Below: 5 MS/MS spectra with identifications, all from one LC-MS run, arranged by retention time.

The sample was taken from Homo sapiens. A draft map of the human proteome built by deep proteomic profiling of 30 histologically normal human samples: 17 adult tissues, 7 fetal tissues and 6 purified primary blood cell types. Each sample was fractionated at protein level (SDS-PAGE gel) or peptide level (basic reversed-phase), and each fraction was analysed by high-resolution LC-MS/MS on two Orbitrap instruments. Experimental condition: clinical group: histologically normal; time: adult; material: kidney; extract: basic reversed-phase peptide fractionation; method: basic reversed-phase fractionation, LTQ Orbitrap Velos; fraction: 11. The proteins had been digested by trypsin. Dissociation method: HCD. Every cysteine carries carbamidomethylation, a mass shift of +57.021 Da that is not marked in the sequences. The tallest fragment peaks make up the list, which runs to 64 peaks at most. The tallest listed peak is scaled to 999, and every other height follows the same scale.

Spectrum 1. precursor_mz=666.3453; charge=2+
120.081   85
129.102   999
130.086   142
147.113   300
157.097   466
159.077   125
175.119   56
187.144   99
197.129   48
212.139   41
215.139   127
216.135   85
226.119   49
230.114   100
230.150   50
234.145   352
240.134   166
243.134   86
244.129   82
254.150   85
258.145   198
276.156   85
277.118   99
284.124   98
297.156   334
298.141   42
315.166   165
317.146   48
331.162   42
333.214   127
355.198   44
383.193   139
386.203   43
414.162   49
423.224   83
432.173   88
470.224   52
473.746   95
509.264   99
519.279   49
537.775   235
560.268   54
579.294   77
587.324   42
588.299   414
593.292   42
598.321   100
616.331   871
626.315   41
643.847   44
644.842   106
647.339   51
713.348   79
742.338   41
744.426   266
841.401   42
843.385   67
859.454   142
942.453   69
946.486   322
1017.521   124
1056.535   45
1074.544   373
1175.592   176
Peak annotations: {"a1": 129.10, "y1-NH3": 130.09, "y1": 147.11, "b1": 157.10, "int TG": 159.08, "y2-H2O": 216.14, "int TGA": 230.11, "a2": 230.15, "y2": 234.15, "b2-H2O": 240.13, "int DK": 244.13, "b2": 258.15, "int PGE": 284.12, "b3-H2O": 297.16, "b3": 315.17, "int TGAS": 317.15, "int SDK": 331.16, "y3": 333.21, "int PGEV": 383.19, "b4": 386.20, "int PGEVS": 470.22, "y9++": 473.75, "y10++": 509.26, "y5": 519.28, "y11++": 537.78, "y12-H2O++": 579.29, "y12++": 588.30, "b12++": 593.29, "y6-H2O": 598.32, "y6": 616.33, "y7": 744.43, "y8": 859.45, "y9": 946.49, "y10": 1017.52, "y11-H2O": 1056.54, "y11": 1074.54, "y12": 1175.59}
First choice: [Carbamyl]-LTGASDKPGEVSK
Conf.: confident, 99%
Mass error: +2.4 ppm
Protein's organism: Homo sapiens
Observed mass: 1330.676 Da
Order taken from the database: G9-E10

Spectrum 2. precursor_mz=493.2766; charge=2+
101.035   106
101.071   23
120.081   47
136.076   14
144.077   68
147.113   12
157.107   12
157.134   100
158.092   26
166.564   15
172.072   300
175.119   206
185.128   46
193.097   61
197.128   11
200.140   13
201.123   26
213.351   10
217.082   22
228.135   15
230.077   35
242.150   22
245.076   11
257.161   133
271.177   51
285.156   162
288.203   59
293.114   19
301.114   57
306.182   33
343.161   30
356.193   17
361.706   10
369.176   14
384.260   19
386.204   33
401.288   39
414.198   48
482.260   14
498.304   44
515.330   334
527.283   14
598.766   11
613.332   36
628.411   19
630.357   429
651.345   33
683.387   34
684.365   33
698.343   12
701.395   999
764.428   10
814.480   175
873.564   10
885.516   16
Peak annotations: {"b1": 101.04, "a2": 144.08, "y1-H2O": 157.11, "int AL-CO": 157.13, "y1-NH3": 158.09, "b2": 172.07, "y1": 175.12, "int AL": 185.13, "int NL-CO": 200.14, "int NL": 228.14, "int DN": 230.08, "a3": 257.16, "y2-NH3": 271.18, "b3": 285.16, "y2": 288.20, "int ADN": 301.11, "int DNL": 343.16, "b4": 356.19, "y3-NH3": 384.26, "y3": 401.29, "int LADN": 414.20, "y4-NH3": 498.30, "y4": 515.33, "y5-NH3": 613.33, "y5": 630.36, "y6-H2O": 683.39, "y6-NH3": 684.37, "b7": 698.34, "y6": 701.40, "y7": 814.48, "y8": 885.52}
First choice: [Carbamyl]-GALADNLLR
Conf.: confident, 99%
Mass error: +3.5 ppm
Protein's organism: Homo sapiens
Observed mass: 984.539 Da
Order taken from the database: none

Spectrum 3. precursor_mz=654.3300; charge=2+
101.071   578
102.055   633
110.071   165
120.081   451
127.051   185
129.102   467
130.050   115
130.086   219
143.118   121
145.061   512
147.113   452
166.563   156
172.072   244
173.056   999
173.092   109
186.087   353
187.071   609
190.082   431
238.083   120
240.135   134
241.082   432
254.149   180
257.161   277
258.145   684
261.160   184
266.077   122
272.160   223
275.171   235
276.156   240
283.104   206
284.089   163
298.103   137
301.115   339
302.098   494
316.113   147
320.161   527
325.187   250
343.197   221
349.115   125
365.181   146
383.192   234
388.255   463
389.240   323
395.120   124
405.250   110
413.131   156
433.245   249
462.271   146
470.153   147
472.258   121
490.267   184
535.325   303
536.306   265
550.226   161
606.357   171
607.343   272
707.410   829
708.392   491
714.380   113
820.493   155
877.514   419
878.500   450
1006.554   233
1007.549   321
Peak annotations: {"Imm-Q": 101.07, "Imm-E": 102.06, "Imm-F": 120.08, "y1-H2O": 129.10, "y1-NH3": 130.09, "a2": 145.06, "y1": 147.11, "b2": 173.06, "int GIT-H2O": 254.15, "y2-H2O": 257.16, "y2-NH3": 258.15, "int GIT": 272.16, "y2": 275.17, "b3-H2O": 284.09, "int GQ[Deamidated]E-H2O": 298.10, "b3": 302.10, "int GQ[Deamidated]E": 316.11, "int TAF": 320.16, "int GITA": 343.20, "y3": 388.26, "b4-H2O": 413.13, "int ITAF": 433.25, "b5-H2O": 470.15, "y4": 535.33, "y5": 606.36, "y6": 707.41, "y7": 820.49, "y8": 877.51, "y9": 1006.55}
First choice: DGQ[Deamidated]EGITAFLQK
Conf.: confident, 99%
Mass error: +3.8 ppm
Protein's organism: Homo sapiens
Observed mass: 1306.645 Da
Order taken from the database: D1-G2

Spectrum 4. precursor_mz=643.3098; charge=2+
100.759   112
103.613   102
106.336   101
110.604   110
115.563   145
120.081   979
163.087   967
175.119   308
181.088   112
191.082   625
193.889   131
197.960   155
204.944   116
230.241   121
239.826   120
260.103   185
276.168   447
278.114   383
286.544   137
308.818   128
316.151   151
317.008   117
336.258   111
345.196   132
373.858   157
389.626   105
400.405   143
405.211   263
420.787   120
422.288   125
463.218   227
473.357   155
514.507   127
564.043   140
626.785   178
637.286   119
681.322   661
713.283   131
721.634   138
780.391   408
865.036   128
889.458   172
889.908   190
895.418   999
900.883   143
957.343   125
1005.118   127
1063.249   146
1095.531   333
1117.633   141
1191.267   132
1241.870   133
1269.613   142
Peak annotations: {"Imm-F": 120.08, "a1": 163.09, "y1": 175.12, "b1": 191.08, "b2-H2O": 260.10, "y2": 276.17, "b2": 278.11, "int SID": 316.15, "y3": 405.21, "y5": 681.32, "y6": 780.39, "y7": 895.42, "y9": 1095.53}
First choice: [Carbamyl]-FSIDVFEETR
Conf.: confident, 99%
Mass error: +5.0 ppm
Protein's organism: Homo sapiens
Observed mass: 1284.605 Da
Order taken from the database: F6-E7

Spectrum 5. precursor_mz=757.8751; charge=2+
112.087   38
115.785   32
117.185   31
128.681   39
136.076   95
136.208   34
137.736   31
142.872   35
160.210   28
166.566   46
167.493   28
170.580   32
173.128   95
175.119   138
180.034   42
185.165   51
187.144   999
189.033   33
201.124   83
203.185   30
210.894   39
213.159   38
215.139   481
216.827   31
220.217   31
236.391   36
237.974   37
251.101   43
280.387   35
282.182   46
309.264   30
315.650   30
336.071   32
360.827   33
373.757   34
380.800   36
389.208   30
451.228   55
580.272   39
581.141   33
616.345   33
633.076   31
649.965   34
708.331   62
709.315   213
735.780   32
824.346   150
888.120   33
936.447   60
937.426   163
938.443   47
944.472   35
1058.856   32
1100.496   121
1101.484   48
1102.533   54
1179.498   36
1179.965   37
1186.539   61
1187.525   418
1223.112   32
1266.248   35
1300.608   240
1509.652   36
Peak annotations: {"Imm-R-NH3": 112.09, "Imm-Y": 136.08, "int IS-CO": 173.13, "y1": 175.12, "a2": 187.14, "int IS": 201.12, "b2": 215.14, "int SY": 251.10, "y3": 451.23, "y4": 580.27, "y5": 709.32, "y6": 824.35, "y7": 937.43, "y8": 1100.50, "y9": 1187.53, "y10": 1300.61}
First choice: TIISYIDEQ[Deamidated]FER
Conf.: confident, 99%
Mass error: +3.7 ppm
Protein's organism: Homo sapiens
Observed mass: 1513.736 Da
Order taken from the database: T1-I2, F10-E11